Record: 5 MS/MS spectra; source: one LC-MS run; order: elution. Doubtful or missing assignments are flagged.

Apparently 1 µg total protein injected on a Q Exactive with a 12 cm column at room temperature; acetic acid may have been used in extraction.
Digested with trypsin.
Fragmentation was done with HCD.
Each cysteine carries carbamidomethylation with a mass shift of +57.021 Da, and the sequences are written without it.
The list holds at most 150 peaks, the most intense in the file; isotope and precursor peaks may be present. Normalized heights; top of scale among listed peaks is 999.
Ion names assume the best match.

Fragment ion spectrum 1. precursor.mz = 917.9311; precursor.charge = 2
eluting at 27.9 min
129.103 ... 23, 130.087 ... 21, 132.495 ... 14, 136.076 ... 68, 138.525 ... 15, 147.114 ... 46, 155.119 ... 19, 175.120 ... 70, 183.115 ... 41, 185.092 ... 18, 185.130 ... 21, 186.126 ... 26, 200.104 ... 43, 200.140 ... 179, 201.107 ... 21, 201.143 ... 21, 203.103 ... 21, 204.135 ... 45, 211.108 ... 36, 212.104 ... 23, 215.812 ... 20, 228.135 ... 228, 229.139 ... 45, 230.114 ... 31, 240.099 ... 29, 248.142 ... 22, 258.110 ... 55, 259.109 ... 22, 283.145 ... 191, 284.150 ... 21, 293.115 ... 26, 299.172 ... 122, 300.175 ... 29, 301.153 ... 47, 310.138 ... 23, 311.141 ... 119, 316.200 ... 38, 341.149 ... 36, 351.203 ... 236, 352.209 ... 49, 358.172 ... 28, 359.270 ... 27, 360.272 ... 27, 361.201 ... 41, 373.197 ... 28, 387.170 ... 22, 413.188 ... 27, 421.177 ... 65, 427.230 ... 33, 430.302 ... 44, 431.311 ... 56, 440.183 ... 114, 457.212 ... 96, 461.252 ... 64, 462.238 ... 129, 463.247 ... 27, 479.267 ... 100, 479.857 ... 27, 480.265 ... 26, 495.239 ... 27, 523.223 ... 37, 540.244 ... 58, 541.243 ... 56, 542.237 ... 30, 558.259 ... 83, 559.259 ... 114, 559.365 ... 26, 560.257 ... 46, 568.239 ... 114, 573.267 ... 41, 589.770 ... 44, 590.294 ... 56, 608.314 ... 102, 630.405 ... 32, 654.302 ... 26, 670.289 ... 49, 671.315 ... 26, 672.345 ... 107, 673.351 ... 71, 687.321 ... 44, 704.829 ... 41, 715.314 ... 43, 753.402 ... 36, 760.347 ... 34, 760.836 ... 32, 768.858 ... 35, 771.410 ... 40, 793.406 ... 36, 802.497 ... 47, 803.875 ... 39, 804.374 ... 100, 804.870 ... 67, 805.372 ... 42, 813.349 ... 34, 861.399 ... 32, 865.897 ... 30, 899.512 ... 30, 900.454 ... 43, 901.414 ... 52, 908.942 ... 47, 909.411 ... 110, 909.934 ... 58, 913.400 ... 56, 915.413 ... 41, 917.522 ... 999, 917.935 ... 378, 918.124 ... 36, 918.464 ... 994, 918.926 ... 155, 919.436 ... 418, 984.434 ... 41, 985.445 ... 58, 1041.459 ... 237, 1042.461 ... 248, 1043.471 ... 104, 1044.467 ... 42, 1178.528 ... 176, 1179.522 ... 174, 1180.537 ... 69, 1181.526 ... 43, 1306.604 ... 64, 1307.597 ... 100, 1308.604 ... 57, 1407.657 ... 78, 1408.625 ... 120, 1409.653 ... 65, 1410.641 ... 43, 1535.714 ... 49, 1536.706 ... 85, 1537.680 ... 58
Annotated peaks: y1 at 175.120, y2 at 361.201, y6 at 913.400, y7 at 984.434, y8 at 1041.459, y9 at 1178.528, y9^2+ at 589.770, y10 at 1306.604, y11 at 1407.657, y12 at 1535.714, y13^2+ at 803.875, b2 at 228.135, b3 at 299.172, b4 at 427.230, b7 at 793.406, b2-NH3 at 211.108, a2 at 200.140, internal GAT-H2O at 212.104, internal GAT at 230.114, internal AQT at 301.153, internal QTQ at 358.172, Y immonium at 136.076, a2 isotope at 201.143, b2 isotope at 229.139, b3 isotope at 300.175, y13^2+ isotope at 804.374, y13^2+ 2nd isotope at 804.870, y13^2+ 3rd isotope at 805.372, y7 isotope at 985.445, y8 isotope at 1042.461, y8 2nd isotope at 1043.471, y8 3rd isotope at 1044.467, y9 isotope at 1179.522, y10 isotope at 1307.597, y10 2nd isotope at 1308.604, y12 isotope at 1536.706
Call: NLAQTQHGATQYCWR with an M+1 precursor (0.99)
Calculated mass: 1832.8376 Da
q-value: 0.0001

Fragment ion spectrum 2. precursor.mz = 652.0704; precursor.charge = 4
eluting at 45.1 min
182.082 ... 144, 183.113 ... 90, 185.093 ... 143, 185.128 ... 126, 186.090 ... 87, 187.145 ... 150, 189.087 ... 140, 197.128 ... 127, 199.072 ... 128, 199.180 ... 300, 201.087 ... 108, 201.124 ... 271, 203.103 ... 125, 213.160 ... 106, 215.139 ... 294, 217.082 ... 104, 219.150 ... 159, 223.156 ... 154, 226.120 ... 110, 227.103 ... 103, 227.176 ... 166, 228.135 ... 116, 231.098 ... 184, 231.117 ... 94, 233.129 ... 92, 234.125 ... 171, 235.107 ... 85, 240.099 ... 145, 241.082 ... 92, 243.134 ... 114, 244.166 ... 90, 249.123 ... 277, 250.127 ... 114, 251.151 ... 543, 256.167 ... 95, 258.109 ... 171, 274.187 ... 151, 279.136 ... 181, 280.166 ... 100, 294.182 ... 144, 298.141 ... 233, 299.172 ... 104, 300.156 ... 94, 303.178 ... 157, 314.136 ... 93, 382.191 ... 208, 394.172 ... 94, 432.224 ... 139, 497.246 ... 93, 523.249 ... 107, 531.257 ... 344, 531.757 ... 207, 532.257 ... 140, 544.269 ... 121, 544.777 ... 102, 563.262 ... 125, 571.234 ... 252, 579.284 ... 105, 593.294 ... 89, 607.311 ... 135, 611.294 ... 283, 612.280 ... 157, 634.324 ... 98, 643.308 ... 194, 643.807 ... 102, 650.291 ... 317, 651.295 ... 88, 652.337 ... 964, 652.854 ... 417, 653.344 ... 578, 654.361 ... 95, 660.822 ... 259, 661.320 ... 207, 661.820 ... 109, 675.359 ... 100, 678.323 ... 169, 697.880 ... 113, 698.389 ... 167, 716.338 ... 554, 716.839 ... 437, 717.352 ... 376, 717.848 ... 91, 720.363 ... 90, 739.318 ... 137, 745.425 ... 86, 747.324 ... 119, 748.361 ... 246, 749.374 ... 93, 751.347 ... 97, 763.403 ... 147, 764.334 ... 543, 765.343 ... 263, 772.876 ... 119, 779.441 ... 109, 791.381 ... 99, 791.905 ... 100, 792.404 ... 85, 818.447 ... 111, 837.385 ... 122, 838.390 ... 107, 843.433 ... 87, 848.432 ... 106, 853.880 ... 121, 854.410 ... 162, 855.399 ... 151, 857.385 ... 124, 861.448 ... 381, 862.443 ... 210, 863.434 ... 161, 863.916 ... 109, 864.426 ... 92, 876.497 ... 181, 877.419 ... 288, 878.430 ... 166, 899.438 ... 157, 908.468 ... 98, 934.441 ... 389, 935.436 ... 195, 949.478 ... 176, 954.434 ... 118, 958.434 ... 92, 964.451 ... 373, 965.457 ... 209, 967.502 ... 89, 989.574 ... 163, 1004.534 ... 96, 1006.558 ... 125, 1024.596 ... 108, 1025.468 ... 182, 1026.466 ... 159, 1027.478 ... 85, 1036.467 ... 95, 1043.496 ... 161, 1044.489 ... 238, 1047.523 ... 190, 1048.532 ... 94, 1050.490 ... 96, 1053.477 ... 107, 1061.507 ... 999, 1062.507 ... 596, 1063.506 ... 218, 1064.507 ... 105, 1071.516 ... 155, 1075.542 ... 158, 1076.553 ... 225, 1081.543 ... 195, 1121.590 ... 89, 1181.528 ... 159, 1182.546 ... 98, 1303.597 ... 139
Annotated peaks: y2 at 303.178, y3 at 432.224, y4 at 563.262, y5 at 650.291, y6 at 764.334, y7 at 877.419, y8 at 964.451, y9 at 1061.507, y9^2+ at 531.257, b2 at 251.151, b3 at 382.191, b6 at 611.294, b7 at 748.361, b8 at 861.448, b10^2+ at 544.269, b12 at 1303.597, b13^2+ at 716.338, b14^2+ at 772.876, y9-H2O at 1043.496, y9-NH3 at 1044.489, y10-NH3^2+ at 579.284, y13-NH3^2+ at 751.347, y15-H2O^2+ at 863.916, b6-H2O at 593.294, b8-H2O at 843.433, b12-H2O^2+ at 643.308, a2 at 223.156, a7 at 720.363, internal PES at 314.136, internal PESEQ at 571.234, y9^2+ isotope at 531.757, y9^2+ 2nd isotope at 532.257, b12-H2O^2+ isotope at 643.807, y5 isotope at 651.295, b13^2+ isotope at 716.839, y6 isotope at 765.343, y8 isotope at 965.457, y9 isotope at 1062.507, y9 2nd isotope at 1063.506, y9 3rd isotope at 1064.507
Call: IHMAASHLPESEQIPSLNSMEQR (0.99)
Calculated mass: 2604.2425 Da
Precursor error: +3.8 ppm
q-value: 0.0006

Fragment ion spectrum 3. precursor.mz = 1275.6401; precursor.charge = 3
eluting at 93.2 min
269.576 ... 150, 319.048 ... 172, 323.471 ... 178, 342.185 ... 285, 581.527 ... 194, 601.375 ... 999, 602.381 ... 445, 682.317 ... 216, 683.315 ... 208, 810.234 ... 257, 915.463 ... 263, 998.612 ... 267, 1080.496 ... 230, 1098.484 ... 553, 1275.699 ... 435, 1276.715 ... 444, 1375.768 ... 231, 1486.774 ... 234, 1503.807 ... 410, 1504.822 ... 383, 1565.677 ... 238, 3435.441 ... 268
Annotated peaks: y5 at 601.375, y9 at 998.612, y13 at 1503.807, b10 at 1098.484, y13-NH3 at 1486.774, internal LPM at 342.185, internal PNNEQV at 682.317, y5 isotope at 602.381, internal PNNEQV isotope at 683.315, y13 isotope at 1504.822
Call: TFIYGSDANEPNNEQVTQLAQEVYNANVLPMLIK with an M+1 precursor (0.45) / TFIYGSDANEPNNEQVTQLAQEVYN[+0.9840]ANVLPMLIK (0.10)
The extra dalton could be deamidation or an isotope peak.

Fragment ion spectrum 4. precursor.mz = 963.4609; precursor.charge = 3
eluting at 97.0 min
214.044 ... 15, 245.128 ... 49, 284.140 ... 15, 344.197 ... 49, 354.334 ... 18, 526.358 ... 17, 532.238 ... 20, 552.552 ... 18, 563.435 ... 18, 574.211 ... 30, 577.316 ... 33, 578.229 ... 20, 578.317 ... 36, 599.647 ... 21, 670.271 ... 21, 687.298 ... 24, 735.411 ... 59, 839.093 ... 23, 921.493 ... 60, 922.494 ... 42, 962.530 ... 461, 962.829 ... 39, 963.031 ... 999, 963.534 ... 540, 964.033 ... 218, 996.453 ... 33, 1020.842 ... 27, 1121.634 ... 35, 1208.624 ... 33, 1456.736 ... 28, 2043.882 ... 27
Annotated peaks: y7 at 735.411, y8 at 921.493, y11 at 1208.624, y13 at 1456.736, b5 at 574.211, b6 at 687.298, b6-NH3 at 670.271, y8 isotope at 922.494
Call: SNQDEIPVDMNTSTFSSIWSVFGLGR with an M+1 precursor (0.60)

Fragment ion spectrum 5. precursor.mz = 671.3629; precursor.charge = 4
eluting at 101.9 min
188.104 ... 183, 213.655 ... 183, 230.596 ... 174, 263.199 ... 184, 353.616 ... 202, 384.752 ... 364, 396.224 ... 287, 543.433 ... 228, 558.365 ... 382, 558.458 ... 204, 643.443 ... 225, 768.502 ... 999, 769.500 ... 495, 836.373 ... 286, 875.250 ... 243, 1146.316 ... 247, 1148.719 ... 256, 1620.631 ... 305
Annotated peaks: none
Call: no peptide assigned